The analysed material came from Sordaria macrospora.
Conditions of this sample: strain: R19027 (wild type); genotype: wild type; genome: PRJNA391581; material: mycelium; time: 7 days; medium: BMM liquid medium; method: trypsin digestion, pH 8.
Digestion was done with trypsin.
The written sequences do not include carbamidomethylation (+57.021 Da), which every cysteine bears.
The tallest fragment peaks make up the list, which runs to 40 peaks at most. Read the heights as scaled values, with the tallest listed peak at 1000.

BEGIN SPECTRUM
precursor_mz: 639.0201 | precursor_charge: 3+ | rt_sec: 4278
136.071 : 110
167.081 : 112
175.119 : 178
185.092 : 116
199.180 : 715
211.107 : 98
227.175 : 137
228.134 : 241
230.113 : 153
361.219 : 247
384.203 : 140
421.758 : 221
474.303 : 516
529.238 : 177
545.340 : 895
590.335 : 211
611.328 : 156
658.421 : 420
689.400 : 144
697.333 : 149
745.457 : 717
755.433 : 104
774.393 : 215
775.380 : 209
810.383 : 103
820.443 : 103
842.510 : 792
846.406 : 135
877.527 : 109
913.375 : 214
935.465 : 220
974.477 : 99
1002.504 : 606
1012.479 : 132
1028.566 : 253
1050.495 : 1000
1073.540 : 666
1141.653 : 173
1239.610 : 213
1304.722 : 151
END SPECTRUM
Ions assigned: 545.340 [y5], 842.510 [y8], 745.457 [y7], 1073.540 [b9], 1002.504 [b8], 474.303 [y4], 658.421 [y6], 1028.566 [y10], 361.219 [y3], 228.134 [b2], 421.758 [y8²⁺], 774.393 [b6], 1239.610 [b11-H2O], 175.119 [y1], 529.238 [internal-HYLD], 1141.653 [y11], 611.328 [b5], 1304.722 [y12], 384.203 [internal-FVH], 185.092 [internal-PS], 167.081 [internal-PS-H2O], 211.107 [b2-NH3]
Peptide candidates:
  VQFVHYLDAPSLALVSR [99%]
Mods: none; Chemical formula: C89H139N23O24; Calculated mass: 1914.0363 Da; Intensity explained: 64%; Bond coverage: 12 of 16; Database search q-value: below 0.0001; Protein match: eIF-2-alpha kinase activator GCN1 (SMACR_07644, A0A8S8ZWV6); Position in protein: 1597-1613; Species: Sordaria macrospora; Neutral mass: 1914.038 Da; Order not fixed by the main ion series: V1-Q2, F3-H5, V15-S16